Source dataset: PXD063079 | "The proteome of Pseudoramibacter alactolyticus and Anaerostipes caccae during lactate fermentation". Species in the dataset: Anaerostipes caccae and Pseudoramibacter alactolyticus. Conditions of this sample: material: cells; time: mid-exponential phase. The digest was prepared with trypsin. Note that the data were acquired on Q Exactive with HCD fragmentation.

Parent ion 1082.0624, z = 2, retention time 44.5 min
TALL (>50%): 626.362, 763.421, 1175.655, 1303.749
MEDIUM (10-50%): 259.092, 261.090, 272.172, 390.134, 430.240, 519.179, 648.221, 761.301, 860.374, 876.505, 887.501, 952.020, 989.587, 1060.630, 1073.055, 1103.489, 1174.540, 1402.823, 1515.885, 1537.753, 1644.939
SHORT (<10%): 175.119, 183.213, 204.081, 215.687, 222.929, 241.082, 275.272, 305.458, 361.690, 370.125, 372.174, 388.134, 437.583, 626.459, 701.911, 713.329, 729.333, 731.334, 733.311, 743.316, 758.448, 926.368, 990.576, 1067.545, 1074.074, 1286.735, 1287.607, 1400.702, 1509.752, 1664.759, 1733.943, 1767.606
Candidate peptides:
#1 MEEEELVKDALLHPVGTPR (high)
Modified residues: none
Molecular formula: C94H155N25O31S
Theoretical neutral mass: 2162.1042 Da
Precursor error: +2.8 ppm
Intensity explained: 89%
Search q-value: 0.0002
Protein match: Uncharacterized protein (ANACAC_01344, B0MCQ2)
Position in protein: 37-55
Organism: Anaerostipes caccae
Observed mass: 2162.110 Da
Order taken from the database: M1-E2, P14-V15, G16-T17
Ions assigned:
  175.119 y1
  241.082 int(EE-H2O)
  259.092 int(EE)
  261.090 b2
  272.172 y2
  370.125 int(EEE-H2O)
  372.174 int(EEL)
  388.134 int(EEE)
  390.134 b3
  430.240 y4
  519.179 b4
  626.362 y6
  648.221 b5
  701.911 y13++
  733.311 a6
  758.448 y14++
  761.301 b6
  763.421 y7
  860.374 b7
  876.505 y8
  887.501 y16++
  952.020 y17++
  989.587 y9
  1060.630 y10
  1073.055 parent-H2O++
  1103.489 b9
  1174.540 b10
  1175.655 y11
  1286.735 y12-NH3
  1287.607 b11
  1303.749 y12
  1400.702 b12
  1402.823 y13
  1515.885 y14
  1537.753 b13
  1644.939 y15